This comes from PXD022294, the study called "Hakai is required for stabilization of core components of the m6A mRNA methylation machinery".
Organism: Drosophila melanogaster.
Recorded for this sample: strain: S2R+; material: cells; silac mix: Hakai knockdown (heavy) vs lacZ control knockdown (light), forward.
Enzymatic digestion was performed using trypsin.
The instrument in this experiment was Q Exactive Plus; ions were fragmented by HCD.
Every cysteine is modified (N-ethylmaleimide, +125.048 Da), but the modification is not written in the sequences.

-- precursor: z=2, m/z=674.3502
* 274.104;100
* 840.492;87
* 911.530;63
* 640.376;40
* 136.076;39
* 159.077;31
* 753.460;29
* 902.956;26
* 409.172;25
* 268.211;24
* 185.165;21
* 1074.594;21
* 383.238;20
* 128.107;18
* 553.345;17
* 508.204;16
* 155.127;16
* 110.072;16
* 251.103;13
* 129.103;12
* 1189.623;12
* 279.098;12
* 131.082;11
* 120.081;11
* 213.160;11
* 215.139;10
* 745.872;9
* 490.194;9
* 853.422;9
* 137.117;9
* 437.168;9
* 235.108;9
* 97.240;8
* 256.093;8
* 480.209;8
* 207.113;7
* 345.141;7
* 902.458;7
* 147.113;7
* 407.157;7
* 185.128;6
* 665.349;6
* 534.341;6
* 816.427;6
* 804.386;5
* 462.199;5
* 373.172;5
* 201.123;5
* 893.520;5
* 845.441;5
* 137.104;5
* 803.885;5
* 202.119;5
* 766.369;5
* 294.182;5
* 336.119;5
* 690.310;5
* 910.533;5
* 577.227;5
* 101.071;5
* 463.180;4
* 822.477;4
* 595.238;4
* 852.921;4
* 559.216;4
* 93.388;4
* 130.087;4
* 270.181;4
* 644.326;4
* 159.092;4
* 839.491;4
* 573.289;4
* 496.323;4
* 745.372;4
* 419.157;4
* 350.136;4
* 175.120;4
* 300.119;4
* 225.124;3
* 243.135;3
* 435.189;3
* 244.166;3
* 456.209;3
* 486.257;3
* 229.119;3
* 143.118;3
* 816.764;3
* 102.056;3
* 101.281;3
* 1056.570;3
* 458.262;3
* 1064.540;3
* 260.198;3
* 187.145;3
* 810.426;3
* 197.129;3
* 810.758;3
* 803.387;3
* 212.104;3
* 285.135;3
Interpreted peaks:
155.127 → y1
268.211 → y2
383.238 → y3
496.323 → y4
553.345 → y5
640.376 → y6
753.460 → y7
840.492 → y8
911.530 → y9
1074.594 → y10
1189.623 → y11
159.077 → b2
274.104 → b3
437.168 → b4
508.204 → b5
595.238 → b6
137.117 → y1-H2O
822.477 → y8-H2O
893.520 → y9-H2O
256.093 → b3-H2O
419.157 → b4-H2O
490.194 → b5-H2O
577.227 → b6-H2O
690.310 → b7-H2O
131.082 → a2
409.172 → a4
480.209 → a5
665.349 → precursor-H2O++
201.123 → internal SL
207.113 → internal YA-CO
229.119 → internal ID
235.108 → internal YA
251.103 → internal DY-CO
279.098 → internal DY
336.119 → internal GDY
350.136 → internal DYA
373.172 → internal SGID
407.157 → internal GDYA
136.076 → immonium Y
Possible sequences: {"TGDYASLSGIDLK[+8.0142]": "secure"}
Modified residues: a heavy SILAC label on K13
Molecular formula: C52[13C]6H94N12[15N]2O22
Theoretical neutral mass: 1346.6809 Da
Precursor error: +3.7 ppm
Matched intensity: 66%
Backbone bonds with an ion: 11 of 12
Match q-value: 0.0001
Species: Drosophila melanogaster
Neutral mass: 1346.686 Da